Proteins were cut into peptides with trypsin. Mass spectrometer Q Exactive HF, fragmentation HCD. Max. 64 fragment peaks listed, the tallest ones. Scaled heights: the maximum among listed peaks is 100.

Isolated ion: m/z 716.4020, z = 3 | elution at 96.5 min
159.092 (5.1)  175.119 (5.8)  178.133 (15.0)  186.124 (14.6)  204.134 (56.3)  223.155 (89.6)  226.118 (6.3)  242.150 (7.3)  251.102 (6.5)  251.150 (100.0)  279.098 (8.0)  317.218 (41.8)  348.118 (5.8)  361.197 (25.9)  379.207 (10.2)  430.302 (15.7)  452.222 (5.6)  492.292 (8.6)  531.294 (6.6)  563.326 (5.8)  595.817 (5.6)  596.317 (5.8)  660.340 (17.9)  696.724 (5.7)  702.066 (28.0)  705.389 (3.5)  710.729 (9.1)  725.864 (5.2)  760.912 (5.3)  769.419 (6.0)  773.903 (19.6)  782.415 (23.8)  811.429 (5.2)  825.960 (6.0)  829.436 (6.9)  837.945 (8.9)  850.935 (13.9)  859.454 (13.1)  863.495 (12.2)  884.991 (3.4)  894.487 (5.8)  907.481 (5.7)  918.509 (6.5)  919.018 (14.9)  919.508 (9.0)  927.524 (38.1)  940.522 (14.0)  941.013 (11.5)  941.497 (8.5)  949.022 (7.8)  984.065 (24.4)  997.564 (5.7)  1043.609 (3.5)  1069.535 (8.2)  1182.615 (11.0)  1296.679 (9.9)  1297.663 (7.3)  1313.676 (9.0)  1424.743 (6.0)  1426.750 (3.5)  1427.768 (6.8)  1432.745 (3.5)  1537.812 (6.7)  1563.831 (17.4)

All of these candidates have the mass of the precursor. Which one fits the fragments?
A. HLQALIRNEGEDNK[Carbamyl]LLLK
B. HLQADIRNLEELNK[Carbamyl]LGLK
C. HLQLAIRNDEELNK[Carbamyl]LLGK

Candidate C.

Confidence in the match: 90%
Fragment annotation: {"204.134": "y2", "317.218": "y3", "430.302": "y4", "884.991": "y15^2", "949.022": "y16^2", "251.150": "b2", "379.207": "b3", "492.292": "b4", "563.326": "b5", "531.294": "b9^2", "595.817": "b10^2", "660.340": "b11^2", "1432.745": "b12", "773.903": "b13^2", "859.454": "b14^2", "186.124": "y2-H2O", "1297.663": "y11-H2O", "940.522": "y16-NH3^2", "361.197": "b3-H2O", "850.935": "b14-NH3^2", "907.481": "b15-NH3^2", "223.155": "a2", "710.729": "parent-NH3^3", "242.150": "internal-LQ", "596.317": "b10^2 13C"}